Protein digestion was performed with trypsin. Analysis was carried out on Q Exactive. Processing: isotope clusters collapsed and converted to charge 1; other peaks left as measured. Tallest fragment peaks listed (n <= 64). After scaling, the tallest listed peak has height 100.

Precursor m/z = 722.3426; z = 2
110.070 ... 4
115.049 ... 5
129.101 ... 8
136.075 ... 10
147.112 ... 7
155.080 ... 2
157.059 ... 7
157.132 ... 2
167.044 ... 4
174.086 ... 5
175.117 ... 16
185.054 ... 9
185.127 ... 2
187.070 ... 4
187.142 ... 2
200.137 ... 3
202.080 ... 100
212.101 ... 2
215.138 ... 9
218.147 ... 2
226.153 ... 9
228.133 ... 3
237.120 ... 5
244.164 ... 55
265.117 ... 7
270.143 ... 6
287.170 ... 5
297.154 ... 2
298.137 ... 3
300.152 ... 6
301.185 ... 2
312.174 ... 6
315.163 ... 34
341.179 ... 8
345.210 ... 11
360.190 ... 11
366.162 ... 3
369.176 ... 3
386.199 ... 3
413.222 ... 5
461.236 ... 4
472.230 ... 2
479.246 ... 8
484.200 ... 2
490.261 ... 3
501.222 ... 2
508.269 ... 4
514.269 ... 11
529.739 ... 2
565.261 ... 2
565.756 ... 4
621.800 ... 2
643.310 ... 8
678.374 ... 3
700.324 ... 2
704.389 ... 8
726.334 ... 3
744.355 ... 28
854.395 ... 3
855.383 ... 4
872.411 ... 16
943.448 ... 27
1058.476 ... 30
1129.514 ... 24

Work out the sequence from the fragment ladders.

Precursor (2+) at m/z 722.3426: neutral mass 1442.671 Da.

Stepping through the y ions from the C-terminus, beginning from water plus a proton (19.018):
y1 175.117: +156.099 = R
y2 312.174: +137.057 = H
y3 413.222: +101.048 = T
y4 514.269: +101.047 = T
y5 643.310: +129.041 = E
y6 744.355: +101.045 = T
y7 872.411: +128.056 = Q
y8 943.448: +71.037 = A
y9 1058.476: +115.028 = D
y10 1129.514: +71.038 = A
Interval from the last y ion to the full peptide (MH+): 314.16 = a gap (could be K + W, in either order)

From the N-terminus, the b series, with one proton (1.007) as its origin:
b2 202.080: +201.073 = a gap (could be N + S, in either order)
b3 315.163: +113.083 = L/I
b4 386.199: +71.036 = A
b5 501.222: +115.023 = D
b7 700.324: +199.102 = a gap (could be A + Q, in either order)

These steps get as far as <gap 201.073>LADAQTETTHR, leaving the gaps open. Leu and Ile weigh the same, so both are written L.

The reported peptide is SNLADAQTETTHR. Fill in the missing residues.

The gap of 201.073 is SN, calculated 201.075.
The whole peptide comes to 1442.675 Da, against 1442.671 measured.

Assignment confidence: near certain, 99%
Peak identities: immonium H = 110.070; internal LA-CO = 157.132; a2+ = 174.086; y1+ = 175.117; b2-NH3+ = 185.054; internal LA = 185.127; internal AD = 187.070; internal NL-CO = 200.137; b2+ = 202.080; internal NL = 228.133; a3+ = 287.170; b3-H2O+ = 297.154; b3-NH3+ = 298.137; internal LAD = 300.152; y2+ = 312.174; b3+ = 315.163; b4-NH3+ = 369.176; b4+ = 386.199; y3+ = 413.222; y8++ = 472.230; b5-NH3+ = 484.200; b5+ = 501.222; y4+ = 514.269; y9++ = 529.739; y10++ = 565.261; y11++ = 621.800; y5+ = 643.310; b7+ = 700.324; y6+ = 744.355; y7-H2O+ = 854.395; y7-NH3+ = 855.383; y7+ = 872.411; y8+ = 943.448; y9+ = 1058.476; y10+ = 1129.514